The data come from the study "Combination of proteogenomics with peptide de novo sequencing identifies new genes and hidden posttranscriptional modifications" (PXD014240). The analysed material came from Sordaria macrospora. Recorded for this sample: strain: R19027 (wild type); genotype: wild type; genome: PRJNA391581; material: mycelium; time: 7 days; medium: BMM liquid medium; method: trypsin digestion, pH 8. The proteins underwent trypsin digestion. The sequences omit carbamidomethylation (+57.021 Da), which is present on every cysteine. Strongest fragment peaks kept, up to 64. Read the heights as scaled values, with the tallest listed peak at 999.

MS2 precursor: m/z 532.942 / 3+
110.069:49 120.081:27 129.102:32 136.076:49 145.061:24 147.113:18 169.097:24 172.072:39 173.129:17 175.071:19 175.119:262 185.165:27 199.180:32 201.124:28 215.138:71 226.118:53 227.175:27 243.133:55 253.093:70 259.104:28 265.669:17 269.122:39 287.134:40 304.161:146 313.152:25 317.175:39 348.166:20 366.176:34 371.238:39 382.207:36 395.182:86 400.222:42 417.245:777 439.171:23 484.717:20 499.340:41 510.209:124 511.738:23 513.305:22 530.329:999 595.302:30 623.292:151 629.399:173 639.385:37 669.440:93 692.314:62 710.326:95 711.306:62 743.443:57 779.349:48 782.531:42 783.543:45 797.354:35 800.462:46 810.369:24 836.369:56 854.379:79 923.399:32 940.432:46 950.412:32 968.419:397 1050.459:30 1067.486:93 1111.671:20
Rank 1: AWHDLSSGNVLLER (firm)
Explained intensity: 83% | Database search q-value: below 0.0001 | From protein: Uncharacterized protein (SMACR_05001, A0A8S9A415) | Residues: 354-367 | Precursor neutral mass: 1595.804 Da | Residues the ladder does not order: A1-H3
Annotation: 175.119: y1 | 304.161: y2 | 417.245: y3 | 530.329: y4 | 265.669: y4^2 | 629.399: y5 | 743.443: y6 | 800.462: y7 | 395.182: b3 | 510.209: b4 | 623.292: b5 | 710.326: b6 | 797.354: b7 | 854.379: b8 | 968.419: b9 | 484.717: b9^2 | 1067.486: b10 | 287.134: y2-17 | 400.222: y3-17 | 513.305: y4-17 | 692.314: b6-18 | 779.349: b7-18 | 836.369: b8-18 | 950.412: b9-18 | 1050.459: b10-17 | 595.302: a5 | 940.432: a9 | 145.061: internal-SG | 172.072: internal-GN | 173.129: internal-LS-28 | 175.071: internal-SS | 199.180: internal-LL-28 | 201.124: internal-LS | 215.138: internal-LE-28 | 227.175: internal-LL | 243.133: internal-LE | 253.093: internal-HD | 259.104: internal-SGN | 366.176: internal-HDL | 439.171: internal-WHD